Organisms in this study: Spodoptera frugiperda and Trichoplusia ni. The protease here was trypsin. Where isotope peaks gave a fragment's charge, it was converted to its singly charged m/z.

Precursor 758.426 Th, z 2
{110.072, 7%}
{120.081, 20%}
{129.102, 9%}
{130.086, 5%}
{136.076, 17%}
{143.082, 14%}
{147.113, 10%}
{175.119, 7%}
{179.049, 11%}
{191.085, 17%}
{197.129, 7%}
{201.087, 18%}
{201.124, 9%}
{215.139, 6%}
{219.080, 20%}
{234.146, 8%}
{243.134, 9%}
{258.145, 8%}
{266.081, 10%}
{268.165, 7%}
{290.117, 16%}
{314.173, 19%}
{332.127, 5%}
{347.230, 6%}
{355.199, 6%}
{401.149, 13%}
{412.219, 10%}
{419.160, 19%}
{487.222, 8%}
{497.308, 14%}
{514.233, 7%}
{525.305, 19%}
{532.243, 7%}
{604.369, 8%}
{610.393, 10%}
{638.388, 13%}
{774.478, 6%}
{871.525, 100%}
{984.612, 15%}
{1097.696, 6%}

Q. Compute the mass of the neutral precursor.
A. By the relation M = (m/z − 1.00728) × 2, M is 1514.837 Da.

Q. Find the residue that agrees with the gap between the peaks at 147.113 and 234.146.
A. The gap amounts to 87.033; the matching residue is serine (S) at residue mass 87.032.

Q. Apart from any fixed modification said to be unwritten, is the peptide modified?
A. No, nothing to report.

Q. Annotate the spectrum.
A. 147.113 (y_1), 234.146 (y_2), 347.230 (y_3), 604.369 (y_6), 774.478 (y_8), 871.525 (y_9), 984.612 (y_10), 1097.696 (y_11), 219.080 (b_2), 290.117 (b_3), 419.160 (b_4), 532.243 (b_5), 129.102 (y_1-18), 130.086 (y_1-17), 401.149 (b_4-18), 514.233 (b_5-18), 191.085 (a_2), 201.087 (int(AE)), 201.124 (int(LS)), 215.139 (int(EL-28)), 243.134 (int(EL)), 258.145 (int(GLS)), 268.165 (int(LPG)), 314.173 (int(AEL)), 332.127 (int(MAE)), 355.199 (int(PGLS)), 412.219 (int(PGLSG)), 525.305 (int(PGLSGI))

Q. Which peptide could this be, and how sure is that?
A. SMAELLPGLSGILSK
Reliability: 0.99

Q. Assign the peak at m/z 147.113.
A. Identity of m/z 147.113: y_1 - the last residue (K), charge 1+.